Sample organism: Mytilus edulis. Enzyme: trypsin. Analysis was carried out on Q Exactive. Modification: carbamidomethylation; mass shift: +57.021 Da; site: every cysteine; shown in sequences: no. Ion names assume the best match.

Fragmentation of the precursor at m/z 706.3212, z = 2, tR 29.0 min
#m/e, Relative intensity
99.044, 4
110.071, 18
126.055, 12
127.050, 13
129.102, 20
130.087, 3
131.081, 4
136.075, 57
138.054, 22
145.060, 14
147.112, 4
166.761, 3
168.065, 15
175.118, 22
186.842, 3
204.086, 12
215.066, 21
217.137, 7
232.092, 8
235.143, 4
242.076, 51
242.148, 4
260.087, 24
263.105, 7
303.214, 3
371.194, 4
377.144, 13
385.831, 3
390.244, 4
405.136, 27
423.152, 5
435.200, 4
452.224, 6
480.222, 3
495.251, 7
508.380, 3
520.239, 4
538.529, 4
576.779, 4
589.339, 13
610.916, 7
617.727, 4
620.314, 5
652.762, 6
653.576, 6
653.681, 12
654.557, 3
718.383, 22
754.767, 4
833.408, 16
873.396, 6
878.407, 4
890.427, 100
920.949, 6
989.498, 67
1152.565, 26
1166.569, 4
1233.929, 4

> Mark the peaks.
| m/z | ion |
|---|---|
| 890.427 | y8 |
| 989.498 | y9 |
| 175.118 | y1 |
| 718.383 | y6 |
| 833.408 | y7 |
| 589.339 | y5 |
| 495.251 | y9^2+ |
| 873.396 | y8-NH3 |
| 390.244 | y3 |
| 303.214 | y2 |

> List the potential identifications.
DCFVGDEAQSKR
Match confidence: 90%
Other possibilities: -

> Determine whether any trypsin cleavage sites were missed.
1 missed, following K11.